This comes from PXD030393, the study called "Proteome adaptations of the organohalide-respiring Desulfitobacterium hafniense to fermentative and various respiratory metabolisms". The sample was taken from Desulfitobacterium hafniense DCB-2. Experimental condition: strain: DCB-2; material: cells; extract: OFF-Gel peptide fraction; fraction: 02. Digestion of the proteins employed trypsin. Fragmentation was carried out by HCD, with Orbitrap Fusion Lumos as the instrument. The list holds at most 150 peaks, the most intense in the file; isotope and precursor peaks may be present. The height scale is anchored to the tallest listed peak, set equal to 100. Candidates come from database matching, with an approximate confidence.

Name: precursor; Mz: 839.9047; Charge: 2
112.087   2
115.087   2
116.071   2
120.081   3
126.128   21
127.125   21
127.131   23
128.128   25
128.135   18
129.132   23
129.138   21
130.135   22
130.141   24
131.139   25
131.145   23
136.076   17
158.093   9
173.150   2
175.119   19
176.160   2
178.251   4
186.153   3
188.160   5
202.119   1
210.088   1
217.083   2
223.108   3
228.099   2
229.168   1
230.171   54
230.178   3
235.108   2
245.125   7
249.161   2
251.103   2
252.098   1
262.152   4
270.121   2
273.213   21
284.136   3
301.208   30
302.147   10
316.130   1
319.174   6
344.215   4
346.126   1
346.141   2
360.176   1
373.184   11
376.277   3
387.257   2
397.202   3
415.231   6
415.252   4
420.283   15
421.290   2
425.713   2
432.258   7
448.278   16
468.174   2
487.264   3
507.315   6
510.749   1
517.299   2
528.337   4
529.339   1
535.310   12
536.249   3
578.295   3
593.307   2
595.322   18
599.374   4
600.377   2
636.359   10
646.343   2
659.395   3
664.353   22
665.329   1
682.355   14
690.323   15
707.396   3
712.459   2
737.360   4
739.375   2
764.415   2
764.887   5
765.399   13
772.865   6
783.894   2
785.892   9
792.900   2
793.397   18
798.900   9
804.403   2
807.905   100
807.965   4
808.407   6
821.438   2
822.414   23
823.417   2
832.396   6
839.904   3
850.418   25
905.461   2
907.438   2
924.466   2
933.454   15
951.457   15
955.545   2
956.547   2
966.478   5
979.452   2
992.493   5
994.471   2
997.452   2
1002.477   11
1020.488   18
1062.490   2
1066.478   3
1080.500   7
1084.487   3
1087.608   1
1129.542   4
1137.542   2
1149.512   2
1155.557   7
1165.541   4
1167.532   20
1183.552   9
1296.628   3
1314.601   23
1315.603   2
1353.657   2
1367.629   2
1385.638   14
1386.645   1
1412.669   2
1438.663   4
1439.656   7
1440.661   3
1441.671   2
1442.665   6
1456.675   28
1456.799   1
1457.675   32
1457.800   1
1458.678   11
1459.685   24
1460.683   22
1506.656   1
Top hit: [TMT6plex]-AFSEEGM[Oxidation]SYLGSR
Posterior probability: 0.99
Next best: none close
Mods: a TMT 6/10/11-plex tag on the N-terminus and oxidation on M7
Formula: C69[13C]4H112N17[15N]O25S
Calculated monoisotopic mass: 1677.7871 Da
Precursor mass error: +4.6 ppm
Explained intensity: 69%
Backbone bonds with an ion: 12 of 12
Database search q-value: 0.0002
From protein: Glycoside hydrolase family 18 (Dhaf_4489, B8FWJ2)
Location: 299-311
Taxon: Desulfitobacterium hafniense
Fragment ions: 175.119 -> y(1)+ +R; 262.152 -> y(2)+ +S; 319.174 -> y(3)+ +G; 432.258 -> y(4)+ +L; 595.322 -> y(5)+ +Y; 682.355 -> y(6)+ +S; 301.208 -> b(1)+ +[TMT6plex]-A; 448.278 -> b(2)+ +F; 535.310 -> b(3)+ +S; 664.353 -> b(4)+ +E; 793.397 -> b(5)+ +E; 850.418 -> b(6)+ +G; 997.452 -> b(7)+ +M[Oxidation]; 1084.487 -> b(8)+ +S; 158.093 -> y(1)-NH3+; 245.125 -> y(2)-NH3+; 302.147 -> y(3)-NH3+; 415.231 -> y(4)-NH3+; 578.295 -> y(5)-NH3+; 665.329 -> y(6)-NH3+; 822.414 -> y(8)-CH4SO+; 951.457 -> y(9)-CH4SO+; 1080.500 -> y(10)-CH4SO+; 1167.532 -> y(11)-CH4SO+; 1314.601 -> y(12)-CH4SO+; 517.299 -> b(3)-H2O+; 646.343 -> b(4)-H2O+; 933.454 -> b(7)-CH4SO+; 979.452 -> b(7)-H2O+; 1020.488 -> b(8)-CH4SO+; 1066.478 -> b(8)-H2O+; 1183.552 -> b(9)-CH4SO+; 1296.628 -> b(10)-CH4SO+; 1353.657 -> b(11)-CH4SO+; 273.213 -> a(1)+; 420.283 -> a(2)+; 507.315 -> a(3)+; 636.359 -> a(4)+; 765.399 -> a(5)+; 807.905 -> p-CH4SO++; 839.904 -> p++; 346.126 -> SEE internal; 112.087 -> Imm-R-NH3; 120.081 -> Imm-F; 136.076 -> Imm-Y; 230.171 -> whole tag; 126.128 -> reporter ion; 127.125 -> reporter ion; 127.131 -> reporter ion; 128.128 -> reporter ion; 128.135 -> reporter ion; 129.132 -> reporter ion; 129.138 -> reporter ion; 130.135 -> reporter ion; 130.141 -> reporter ion; 131.139 -> reporter ion; 131.145 -> reporter ion; 421.290 -> a(2)+ isotope; 808.407 -> p-CH4SO++ isotope; 823.417 -> y(8)-CH4SO+ isotope; 1315.603 -> y(12)-CH4SO+ isotope